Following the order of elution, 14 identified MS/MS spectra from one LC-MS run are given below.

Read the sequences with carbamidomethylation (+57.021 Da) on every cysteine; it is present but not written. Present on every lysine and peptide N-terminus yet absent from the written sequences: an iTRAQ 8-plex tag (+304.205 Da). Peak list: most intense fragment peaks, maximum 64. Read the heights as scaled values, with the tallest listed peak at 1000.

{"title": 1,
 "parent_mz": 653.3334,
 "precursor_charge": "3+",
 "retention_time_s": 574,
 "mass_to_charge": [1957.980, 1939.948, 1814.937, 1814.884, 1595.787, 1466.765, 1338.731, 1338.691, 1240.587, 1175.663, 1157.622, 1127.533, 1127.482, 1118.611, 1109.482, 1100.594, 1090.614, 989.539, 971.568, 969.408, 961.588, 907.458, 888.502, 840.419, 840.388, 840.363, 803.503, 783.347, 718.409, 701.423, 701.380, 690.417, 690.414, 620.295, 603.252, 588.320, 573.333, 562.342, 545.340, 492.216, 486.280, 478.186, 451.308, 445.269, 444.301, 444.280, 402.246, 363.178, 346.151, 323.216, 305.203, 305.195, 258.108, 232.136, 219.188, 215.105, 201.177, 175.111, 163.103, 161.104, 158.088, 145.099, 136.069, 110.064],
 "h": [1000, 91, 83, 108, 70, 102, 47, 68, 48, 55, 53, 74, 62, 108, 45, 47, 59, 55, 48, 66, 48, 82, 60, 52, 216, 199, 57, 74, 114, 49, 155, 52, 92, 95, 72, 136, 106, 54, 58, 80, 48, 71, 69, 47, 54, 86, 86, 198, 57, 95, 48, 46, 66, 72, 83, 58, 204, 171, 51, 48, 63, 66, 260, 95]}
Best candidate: REQLGTEGYQEMGR (firm)
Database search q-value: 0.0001
Matched peaks:
m/z 346.151: y3-NH3+
m/z 363.178: y3+
m/z 486.280: b6-H2O++
m/z 492.216: y4+
m/z 573.333: b2-NH3+
m/z 588.320: b8++
m/z 603.252: y5-NH3+
m/z 690.417: a3+
m/z 701.380: b3-NH3+
m/z 718.409: b3+
m/z 783.347: y6+
m/z 840.363: y7+
m/z 969.408: y8+
m/z 971.568: b6-H2O+
m/z 1090.614: a7+
m/z 1100.594: b7-H2O+
m/z 1109.482: y10-H2O+
m/z 1118.611: b7+
m/z 1127.482: y10+
m/z 1157.622: b8-H2O+
m/z 1240.587: y11+
m/z 1338.691: b9+
m/z 1466.765: b10+
m/z 1595.787: b11+

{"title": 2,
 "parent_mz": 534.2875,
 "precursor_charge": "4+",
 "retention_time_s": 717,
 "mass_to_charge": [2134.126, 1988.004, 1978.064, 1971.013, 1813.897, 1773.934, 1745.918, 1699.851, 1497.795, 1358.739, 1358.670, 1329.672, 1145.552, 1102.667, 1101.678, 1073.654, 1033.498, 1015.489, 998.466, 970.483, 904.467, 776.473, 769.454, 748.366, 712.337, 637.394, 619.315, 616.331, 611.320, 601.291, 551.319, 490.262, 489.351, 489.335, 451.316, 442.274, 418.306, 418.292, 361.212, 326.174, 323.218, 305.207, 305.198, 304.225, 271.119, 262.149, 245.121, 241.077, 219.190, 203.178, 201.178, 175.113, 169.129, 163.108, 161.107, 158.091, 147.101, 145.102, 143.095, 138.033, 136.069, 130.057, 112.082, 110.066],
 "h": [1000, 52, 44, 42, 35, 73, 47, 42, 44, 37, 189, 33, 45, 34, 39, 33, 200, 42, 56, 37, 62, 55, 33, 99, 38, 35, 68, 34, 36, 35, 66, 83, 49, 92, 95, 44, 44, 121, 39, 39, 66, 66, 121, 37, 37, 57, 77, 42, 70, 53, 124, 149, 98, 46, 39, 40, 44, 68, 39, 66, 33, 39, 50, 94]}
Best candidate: LAMRPVEEREEEVSR (firm)
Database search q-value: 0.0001
Matched peaks:
m/z 158.091: y1-NH3+
m/z 245.121: y2-NH3+
m/z 262.149: y2+
m/z 418.292: b1+
m/z 489.335: b2+
m/z 490.262: y4+
m/z 551.319: b7++
m/z 601.291: y5-H2O+
m/z 619.315: y5+
m/z 776.473: b4+
m/z 1015.489: y8-H2O+
m/z 1033.498: y8+
m/z 1358.670: y11+
m/z 1497.795: b10-H2O+
m/z 1745.918: a12+
m/z 1773.934: b12+
m/z 2134.126: precursor+

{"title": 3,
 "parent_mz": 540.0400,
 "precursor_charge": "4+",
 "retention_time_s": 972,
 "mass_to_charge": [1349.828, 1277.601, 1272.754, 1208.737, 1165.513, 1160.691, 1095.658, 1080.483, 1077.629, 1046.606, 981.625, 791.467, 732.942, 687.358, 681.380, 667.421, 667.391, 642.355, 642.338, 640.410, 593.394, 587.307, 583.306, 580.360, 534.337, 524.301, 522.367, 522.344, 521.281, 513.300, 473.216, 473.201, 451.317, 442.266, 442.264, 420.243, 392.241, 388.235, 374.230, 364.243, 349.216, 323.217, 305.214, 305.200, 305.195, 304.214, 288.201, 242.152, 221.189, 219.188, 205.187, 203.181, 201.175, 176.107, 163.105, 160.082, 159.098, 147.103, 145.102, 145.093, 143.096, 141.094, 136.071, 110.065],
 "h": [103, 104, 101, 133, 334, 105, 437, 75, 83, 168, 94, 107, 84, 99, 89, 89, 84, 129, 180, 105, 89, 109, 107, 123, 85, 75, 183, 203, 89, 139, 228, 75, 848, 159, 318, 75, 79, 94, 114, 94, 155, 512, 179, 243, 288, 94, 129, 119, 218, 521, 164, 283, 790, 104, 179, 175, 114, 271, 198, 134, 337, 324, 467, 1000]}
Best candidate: SEGHDDYGLLVSEK (good)
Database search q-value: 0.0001
Matched peaks:
m/z 305.214: cleaved tag
m/z 364.243: a1+
m/z 392.241: b1+
m/z 451.317: y1+
m/z 473.216: b6++
m/z 521.281: b2+
m/z 580.360: y2+
m/z 667.391: y3+
m/z 1165.513: b8+

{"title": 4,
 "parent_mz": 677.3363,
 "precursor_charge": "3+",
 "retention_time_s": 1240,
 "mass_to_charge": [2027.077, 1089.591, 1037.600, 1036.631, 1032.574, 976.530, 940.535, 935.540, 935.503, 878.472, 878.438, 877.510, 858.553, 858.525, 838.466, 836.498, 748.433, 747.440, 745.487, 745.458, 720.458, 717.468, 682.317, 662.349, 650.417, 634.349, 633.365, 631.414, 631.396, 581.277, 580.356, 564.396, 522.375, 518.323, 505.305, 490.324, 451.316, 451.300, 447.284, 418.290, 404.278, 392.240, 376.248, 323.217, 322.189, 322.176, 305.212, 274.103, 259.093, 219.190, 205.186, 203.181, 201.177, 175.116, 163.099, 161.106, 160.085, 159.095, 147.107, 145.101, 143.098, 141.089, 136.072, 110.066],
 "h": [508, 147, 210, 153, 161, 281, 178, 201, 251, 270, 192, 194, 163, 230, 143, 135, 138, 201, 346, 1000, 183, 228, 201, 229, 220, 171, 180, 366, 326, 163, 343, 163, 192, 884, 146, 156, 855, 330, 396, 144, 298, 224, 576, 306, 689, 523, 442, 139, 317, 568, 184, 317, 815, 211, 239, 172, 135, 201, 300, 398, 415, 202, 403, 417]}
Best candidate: SIEEDVAYHTSGDFR (good)
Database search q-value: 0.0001
Matched peaks:
m/z 175.116: y1+
m/z 305.212: cleaved tag
m/z 322.189: y2+
m/z 392.240: b1+
m/z 581.277: y5+
m/z 682.317: y6+
m/z 878.438: b5+

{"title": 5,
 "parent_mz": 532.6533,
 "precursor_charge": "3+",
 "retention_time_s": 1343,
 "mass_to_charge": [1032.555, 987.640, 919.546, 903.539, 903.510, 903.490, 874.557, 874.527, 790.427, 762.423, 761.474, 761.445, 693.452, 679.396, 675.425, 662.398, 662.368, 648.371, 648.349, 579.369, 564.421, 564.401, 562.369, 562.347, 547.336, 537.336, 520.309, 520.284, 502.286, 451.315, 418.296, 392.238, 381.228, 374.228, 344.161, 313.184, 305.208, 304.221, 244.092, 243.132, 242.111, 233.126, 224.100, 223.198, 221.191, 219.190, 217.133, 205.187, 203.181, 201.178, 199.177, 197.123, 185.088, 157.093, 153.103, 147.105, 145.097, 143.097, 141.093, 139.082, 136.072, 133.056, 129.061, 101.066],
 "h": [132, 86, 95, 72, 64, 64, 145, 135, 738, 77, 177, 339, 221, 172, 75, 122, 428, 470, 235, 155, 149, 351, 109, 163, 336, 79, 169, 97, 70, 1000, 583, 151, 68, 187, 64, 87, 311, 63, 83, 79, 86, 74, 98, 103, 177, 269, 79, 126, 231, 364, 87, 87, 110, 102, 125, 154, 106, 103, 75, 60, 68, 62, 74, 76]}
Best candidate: LEDQLELK (firm)
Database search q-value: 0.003
Matched peaks:
m/z 418.296: b1+
m/z 451.315: y1+
m/z 547.336: b2+
m/z 564.401: y2+
m/z 662.368: b3+
m/z 675.425: y3-H2O+
m/z 693.452: y3+
m/z 790.427: b4+
m/z 903.510: b5+
m/z 1032.555: b6+

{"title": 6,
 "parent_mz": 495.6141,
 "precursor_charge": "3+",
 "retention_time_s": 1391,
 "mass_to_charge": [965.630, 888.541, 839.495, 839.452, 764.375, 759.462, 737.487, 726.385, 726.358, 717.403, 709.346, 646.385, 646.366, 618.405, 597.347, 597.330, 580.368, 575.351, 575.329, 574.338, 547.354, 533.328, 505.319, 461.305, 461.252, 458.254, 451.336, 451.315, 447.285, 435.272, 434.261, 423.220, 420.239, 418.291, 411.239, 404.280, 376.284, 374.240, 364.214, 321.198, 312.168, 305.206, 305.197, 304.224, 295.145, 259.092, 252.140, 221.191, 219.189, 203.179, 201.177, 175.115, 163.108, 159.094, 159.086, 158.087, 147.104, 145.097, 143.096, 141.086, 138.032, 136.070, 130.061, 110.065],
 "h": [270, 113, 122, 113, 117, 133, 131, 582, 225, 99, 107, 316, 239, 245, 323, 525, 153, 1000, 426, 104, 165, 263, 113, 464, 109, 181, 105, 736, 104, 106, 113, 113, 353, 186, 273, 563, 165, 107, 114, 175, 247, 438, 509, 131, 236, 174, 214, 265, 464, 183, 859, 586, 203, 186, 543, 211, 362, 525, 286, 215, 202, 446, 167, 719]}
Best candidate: VGNALEWVHR (firm)
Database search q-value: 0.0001
Matched peaks:
m/z 159.094: imm. W
m/z 376.284: a1+
m/z 404.280: b1+
m/z 411.239: y3+
m/z 461.305: b2+
m/z 547.354: a3+
m/z 575.351: b3+
m/z 597.330: y4+
m/z 646.385: b4+
m/z 709.346: y5-NH3+
m/z 726.358: y5+
m/z 759.462: b5+
m/z 839.452: y6+

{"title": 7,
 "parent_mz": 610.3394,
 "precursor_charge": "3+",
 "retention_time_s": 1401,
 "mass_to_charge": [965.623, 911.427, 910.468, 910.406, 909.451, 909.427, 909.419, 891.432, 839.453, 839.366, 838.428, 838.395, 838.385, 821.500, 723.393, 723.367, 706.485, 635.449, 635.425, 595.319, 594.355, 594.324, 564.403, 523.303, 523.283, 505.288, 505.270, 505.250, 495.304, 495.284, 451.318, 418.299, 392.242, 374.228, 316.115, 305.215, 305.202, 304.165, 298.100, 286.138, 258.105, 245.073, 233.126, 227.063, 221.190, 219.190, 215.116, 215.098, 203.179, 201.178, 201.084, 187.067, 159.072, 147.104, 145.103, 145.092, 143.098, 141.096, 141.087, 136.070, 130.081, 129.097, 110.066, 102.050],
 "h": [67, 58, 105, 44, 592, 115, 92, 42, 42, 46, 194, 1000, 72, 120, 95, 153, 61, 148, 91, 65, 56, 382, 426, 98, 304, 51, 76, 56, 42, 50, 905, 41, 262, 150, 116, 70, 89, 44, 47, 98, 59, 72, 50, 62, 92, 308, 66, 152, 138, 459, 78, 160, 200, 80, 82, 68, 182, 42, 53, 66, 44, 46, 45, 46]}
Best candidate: SMAEDAVDAAIK (firm)
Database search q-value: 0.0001
Matched peaks:
m/z 286.138: int DAV
m/z 305.215: cleaved tag
m/z 316.115: int AED
m/z 392.242: b1+
m/z 451.318: y1+
m/z 495.284: a2+
m/z 505.270: b2-H2O+
m/z 523.283: b2+
m/z 564.403: y2+
m/z 594.324: b3+
m/z 635.449: y3+
m/z 706.485: y4+
m/z 723.367: b4+
m/z 821.500: y5+
m/z 838.395: b5+
m/z 891.432: b6-H2O+
m/z 909.427: b6+

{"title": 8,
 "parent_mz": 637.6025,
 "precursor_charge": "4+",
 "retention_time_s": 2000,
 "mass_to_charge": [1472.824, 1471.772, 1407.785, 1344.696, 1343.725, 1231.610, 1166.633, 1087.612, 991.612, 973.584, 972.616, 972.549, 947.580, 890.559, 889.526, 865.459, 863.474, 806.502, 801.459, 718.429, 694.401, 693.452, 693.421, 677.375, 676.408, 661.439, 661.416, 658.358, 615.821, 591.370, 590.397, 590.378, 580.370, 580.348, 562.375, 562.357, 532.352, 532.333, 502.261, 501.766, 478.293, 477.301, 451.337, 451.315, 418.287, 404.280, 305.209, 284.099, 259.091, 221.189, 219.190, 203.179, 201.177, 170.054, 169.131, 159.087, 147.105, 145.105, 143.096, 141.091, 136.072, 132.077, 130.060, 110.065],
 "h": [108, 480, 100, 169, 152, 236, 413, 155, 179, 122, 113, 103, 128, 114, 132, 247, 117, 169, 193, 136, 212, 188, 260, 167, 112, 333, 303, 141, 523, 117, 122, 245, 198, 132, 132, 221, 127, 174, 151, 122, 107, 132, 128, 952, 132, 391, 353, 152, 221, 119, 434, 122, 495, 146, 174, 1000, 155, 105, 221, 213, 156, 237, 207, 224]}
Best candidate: VQWM[Oxidation]HIDLAGPVWNEK (firm)
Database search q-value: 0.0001
Matched peaks:
m/z 404.280: b1+
m/z 451.315: y1+
m/z 501.766: b5++
m/z 532.333: b2+
m/z 562.357: y2-H2O+
m/z 580.370: y2+
m/z 615.821: b7++
m/z 677.375: y3-NH3+
m/z 694.401: y3+
m/z 718.429: b3+
m/z 801.459: b4-CH4SO+
m/z 865.459: b4+
m/z 1166.633: b7-CH4SO+
m/z 1343.725: b8+
m/z 1471.772: b10+

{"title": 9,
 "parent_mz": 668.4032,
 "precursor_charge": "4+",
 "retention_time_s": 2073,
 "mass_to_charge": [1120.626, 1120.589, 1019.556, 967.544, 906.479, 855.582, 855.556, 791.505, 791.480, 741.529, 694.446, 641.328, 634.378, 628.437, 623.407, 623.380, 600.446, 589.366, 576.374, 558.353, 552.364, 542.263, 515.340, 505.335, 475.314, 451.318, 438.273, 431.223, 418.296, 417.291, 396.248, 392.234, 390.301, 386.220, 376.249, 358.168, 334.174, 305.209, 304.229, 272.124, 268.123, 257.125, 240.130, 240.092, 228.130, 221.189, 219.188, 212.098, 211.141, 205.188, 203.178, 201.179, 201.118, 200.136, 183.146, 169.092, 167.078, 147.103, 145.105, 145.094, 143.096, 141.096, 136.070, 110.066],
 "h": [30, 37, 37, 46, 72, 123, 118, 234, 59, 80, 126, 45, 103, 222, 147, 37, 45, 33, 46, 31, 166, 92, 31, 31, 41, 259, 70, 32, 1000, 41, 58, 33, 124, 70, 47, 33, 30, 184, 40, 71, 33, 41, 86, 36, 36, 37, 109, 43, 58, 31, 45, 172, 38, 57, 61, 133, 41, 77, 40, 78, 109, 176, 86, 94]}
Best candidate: IPIINPSTQQVVGDIPAATK (firm)
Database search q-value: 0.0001
Matched peaks:
m/z 257.125: int QQ
m/z 272.124: int VGD
m/z 390.301: a1+
m/z 396.248: y5++
m/z 418.296: b1+
m/z 438.273: int PIIN
m/z 451.318: y1+
m/z 515.340: b2+
m/z 552.364: y2+
m/z 600.446: a3+
m/z 623.407: y3+
m/z 628.437: b3+
m/z 641.328: int PSTQQV
m/z 694.446: y4+
m/z 741.529: b4+
m/z 791.505: y5+
m/z 855.556: b5+

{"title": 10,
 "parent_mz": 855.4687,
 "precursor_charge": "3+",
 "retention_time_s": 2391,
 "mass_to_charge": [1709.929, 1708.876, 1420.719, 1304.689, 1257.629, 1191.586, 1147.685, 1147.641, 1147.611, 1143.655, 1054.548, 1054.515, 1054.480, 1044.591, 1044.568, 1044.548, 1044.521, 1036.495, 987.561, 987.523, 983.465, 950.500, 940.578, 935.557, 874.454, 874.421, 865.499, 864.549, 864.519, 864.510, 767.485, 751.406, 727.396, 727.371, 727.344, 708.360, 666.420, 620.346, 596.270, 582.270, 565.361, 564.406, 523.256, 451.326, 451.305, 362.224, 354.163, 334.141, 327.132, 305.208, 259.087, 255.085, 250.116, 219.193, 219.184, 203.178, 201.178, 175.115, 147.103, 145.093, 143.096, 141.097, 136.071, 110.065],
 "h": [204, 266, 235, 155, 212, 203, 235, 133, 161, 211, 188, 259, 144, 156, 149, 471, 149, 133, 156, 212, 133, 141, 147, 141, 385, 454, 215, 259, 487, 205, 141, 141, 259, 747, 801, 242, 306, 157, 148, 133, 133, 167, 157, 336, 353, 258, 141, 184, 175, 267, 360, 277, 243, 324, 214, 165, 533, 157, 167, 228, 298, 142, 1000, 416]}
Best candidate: WEMMTAHLLPNEENIK (good)
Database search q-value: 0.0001
Matched peaks:
m/z 451.326: y1+
m/z 564.406: y2+
m/z 620.346: b2+
m/z 983.465: b5+
m/z 1036.495: b6-H2O+
m/z 1054.515: b6+
m/z 1147.611: y7+
m/z 1191.586: b7+

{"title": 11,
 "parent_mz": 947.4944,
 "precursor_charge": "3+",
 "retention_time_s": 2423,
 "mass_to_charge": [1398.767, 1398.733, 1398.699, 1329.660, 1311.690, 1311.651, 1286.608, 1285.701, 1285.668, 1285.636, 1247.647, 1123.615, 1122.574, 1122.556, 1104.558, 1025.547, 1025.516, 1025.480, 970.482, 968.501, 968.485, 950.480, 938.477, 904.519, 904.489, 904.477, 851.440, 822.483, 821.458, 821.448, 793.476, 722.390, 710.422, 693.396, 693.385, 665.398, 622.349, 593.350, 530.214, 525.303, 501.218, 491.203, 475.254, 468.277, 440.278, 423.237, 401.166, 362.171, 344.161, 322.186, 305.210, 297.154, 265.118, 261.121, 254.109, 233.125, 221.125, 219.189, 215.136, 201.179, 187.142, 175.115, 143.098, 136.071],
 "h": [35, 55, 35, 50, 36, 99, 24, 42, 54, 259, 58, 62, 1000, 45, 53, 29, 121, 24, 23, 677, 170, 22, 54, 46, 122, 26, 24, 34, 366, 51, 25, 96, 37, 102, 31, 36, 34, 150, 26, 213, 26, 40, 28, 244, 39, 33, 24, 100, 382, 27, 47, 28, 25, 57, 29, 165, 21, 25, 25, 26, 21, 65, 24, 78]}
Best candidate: YGPAQM[Oxidation]PYTLLYPSSEEGLTFR (firm)
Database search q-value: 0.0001
Matched peaks:
m/z 297.154: int PAQ
m/z 322.186: y2+
m/z 344.161: int PYT-H2O
m/z 362.171: int PYT
m/z 401.166: int PSSE
m/z 423.237: y3+
m/z 440.278: a1+
m/z 468.277: b1+
m/z 475.254: int PYTL
m/z 525.303: b2+
m/z 530.214: int PSSEE
m/z 593.350: y5+
m/z 622.349: b3+
m/z 665.398: a4+
m/z 693.385: b4+
m/z 722.390: y6+
m/z 821.448: b5+
m/z 851.440: y7+
m/z 904.489: b6-CH4SO+
m/z 950.480: b6-H2O+
m/z 968.485: b6+
m/z 1025.480: y9+
m/z 1122.556: y10+
m/z 1311.651: b9-H2O+
m/z 1329.660: b9+
m/z 1398.699: y12+

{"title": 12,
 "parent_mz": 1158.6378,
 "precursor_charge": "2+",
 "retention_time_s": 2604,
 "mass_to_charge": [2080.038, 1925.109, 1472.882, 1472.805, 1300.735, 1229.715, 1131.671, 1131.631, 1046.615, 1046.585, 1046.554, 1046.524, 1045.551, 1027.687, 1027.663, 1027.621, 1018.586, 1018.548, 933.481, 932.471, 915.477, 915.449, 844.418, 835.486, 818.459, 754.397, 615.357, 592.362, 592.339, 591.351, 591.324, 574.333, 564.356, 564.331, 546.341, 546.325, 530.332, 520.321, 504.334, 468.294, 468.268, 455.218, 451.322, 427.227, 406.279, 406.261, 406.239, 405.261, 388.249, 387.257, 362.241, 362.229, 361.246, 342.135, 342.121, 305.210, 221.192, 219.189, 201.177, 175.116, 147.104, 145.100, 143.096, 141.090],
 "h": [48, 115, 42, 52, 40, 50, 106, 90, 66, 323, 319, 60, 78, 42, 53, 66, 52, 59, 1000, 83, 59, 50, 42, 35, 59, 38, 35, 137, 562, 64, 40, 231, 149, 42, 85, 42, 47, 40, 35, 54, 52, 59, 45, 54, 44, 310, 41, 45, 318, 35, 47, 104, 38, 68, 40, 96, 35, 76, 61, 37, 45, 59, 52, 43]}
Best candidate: YFNDATASDSQIINLALR (good)
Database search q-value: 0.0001
Matched peaks:
m/z 175.116: y1+
m/z 305.210: cleaved tag
m/z 468.268: b1+
m/z 615.357: y11++
m/z 844.418: b4+
m/z 915.449: b5+
m/z 1027.621: y9+
m/z 1300.735: y12+
m/z 1472.805: y14+

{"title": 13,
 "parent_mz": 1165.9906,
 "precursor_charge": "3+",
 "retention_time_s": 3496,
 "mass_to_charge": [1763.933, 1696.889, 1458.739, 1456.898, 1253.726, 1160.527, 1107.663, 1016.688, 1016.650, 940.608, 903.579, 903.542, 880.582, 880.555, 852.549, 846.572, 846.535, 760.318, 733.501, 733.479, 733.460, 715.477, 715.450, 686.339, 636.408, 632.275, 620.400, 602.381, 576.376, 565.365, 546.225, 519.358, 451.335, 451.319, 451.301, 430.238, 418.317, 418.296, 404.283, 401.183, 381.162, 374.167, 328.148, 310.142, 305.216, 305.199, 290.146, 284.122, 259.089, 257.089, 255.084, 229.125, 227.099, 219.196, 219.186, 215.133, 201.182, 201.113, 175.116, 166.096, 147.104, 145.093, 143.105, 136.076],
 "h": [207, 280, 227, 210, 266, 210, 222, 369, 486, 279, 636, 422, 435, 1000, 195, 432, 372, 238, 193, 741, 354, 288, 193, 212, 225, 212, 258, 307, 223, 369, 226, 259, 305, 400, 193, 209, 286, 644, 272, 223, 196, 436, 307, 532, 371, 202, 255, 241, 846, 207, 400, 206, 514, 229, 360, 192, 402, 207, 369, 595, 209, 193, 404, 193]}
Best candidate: ITTLFPEFEEQGLDDPETILGPLANK (good)
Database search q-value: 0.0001
Matched peaks:
m/z 305.216: cleaved tag
m/z 418.296: b1+
m/z 451.319: y1+
m/z 519.358: b2+
m/z 565.365: y2+
m/z 602.381: b3-H2O+
m/z 620.400: b3+
m/z 636.408: y3+
m/z 715.477: b4-H2O+
m/z 733.479: b4+
m/z 760.318: int PEFEEQ
m/z 846.535: y5+
m/z 880.555: b5+
m/z 903.542: y6+
m/z 1016.650: y7+
m/z 1253.726: b8+
m/z 1456.898: y11+
m/z 1696.889: b12+

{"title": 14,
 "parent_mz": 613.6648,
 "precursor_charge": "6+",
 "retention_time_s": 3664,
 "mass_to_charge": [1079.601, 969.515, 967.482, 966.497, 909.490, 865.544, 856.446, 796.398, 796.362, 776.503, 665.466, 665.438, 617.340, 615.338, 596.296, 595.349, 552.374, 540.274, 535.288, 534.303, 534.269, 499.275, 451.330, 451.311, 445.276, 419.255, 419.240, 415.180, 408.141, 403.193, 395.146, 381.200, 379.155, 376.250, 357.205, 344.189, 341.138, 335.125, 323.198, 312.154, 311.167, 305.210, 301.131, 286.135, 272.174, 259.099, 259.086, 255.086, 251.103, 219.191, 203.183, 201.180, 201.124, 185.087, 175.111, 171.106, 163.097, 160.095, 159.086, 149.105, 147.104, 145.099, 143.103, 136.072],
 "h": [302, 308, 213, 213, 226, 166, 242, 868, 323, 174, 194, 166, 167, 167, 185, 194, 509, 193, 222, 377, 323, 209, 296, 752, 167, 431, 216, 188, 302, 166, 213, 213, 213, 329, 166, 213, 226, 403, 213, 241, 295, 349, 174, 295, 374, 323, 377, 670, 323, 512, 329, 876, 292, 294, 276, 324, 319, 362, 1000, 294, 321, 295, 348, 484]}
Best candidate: NDFDLGLNTLDYEVWLGDVSIGAAELTK (good)
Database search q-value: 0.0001
Matched peaks:
m/z 305.210: cleaved tag
m/z 419.255: b1+
m/z 451.311: y1+
m/z 552.374: y2+
m/z 665.438: y3+
m/z 796.362: b4+
m/z 865.544: y5+
m/z 966.497: b6+

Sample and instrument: Derived from Arachis hypogaea. The sample: run type: fraction series; material: shell; extract: high-pH reversed-phase peptide fraction; itraq channels: mixed treatment conditions. The enzyme used for digestion was trypsin. Data acquired on TripleTOF 5600.